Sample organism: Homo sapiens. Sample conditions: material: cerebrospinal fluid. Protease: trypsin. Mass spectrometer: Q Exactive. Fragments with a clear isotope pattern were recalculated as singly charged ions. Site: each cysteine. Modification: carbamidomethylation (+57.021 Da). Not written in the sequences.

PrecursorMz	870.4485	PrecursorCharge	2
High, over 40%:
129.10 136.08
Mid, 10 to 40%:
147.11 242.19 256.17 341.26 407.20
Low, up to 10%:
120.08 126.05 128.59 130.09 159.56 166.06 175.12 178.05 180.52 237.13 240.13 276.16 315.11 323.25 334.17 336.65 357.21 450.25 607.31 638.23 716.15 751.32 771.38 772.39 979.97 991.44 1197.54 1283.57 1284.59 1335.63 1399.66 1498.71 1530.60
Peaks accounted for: 129.10 (y1-H2O); 130.09 (y1-NH3); 147.11 (y1); 242.19 (b2); 276.16 (y2); 323.25 (b3-H2O); 341.26 (b3); 407.20 (y3); 607.31 (y5); 1197.54 (y10); 1399.66 (y12); 1498.71 (y13)
Rank 1: IKVTTSQDM(+15.99)LSIMEK
Conf.: 99%
Modifications: oxidation on M9
Elemental formula: C73H130N18O26S2
Monoisotopic mass: 1738.8845 Da
Precursor error: -1.2 ppm
Intensity explained: 53%
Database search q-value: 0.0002
Precursor neutral mass: 1738.882 Da
Residues whose order the peaks leave open: I1-K2, S6-L10, S11-I12